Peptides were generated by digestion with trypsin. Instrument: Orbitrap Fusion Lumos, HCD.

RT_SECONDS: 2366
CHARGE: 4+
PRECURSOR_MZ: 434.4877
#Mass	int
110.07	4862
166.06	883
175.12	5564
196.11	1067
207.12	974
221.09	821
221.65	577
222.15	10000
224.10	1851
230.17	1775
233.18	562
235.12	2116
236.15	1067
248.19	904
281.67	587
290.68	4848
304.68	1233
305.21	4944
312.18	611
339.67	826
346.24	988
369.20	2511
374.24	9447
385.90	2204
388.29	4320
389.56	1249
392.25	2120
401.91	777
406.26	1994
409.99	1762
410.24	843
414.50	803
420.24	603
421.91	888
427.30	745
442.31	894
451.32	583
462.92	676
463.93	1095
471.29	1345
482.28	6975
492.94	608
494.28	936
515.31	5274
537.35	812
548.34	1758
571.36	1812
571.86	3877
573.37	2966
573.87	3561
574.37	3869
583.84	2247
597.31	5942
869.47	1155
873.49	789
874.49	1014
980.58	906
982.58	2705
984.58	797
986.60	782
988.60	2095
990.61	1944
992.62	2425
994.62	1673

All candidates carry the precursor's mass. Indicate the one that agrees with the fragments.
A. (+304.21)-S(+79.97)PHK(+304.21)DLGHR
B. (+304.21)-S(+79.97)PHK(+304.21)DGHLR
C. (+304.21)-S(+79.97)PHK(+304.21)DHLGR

Candidate A. Matched b and y ions per candidate: 9 for A, 7 for B and 7 for C.

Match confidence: 99%
Ions assigned: 482.28 = y4, 597.31 = y5, 175.12 = y1, 515.31 = y6^2, 305.21 = cleaved tag, 110.07 = immonium H, 369.20 = y3, 583.84 = y7^2, 409.99 = precursor-98^4, 471.29 = b2-98, 389.56 = y7^3, 304.68 = b3-98^2, 421.91 = y8^3, 410.24 = precursor-98^4 M+1, 312.18 = y2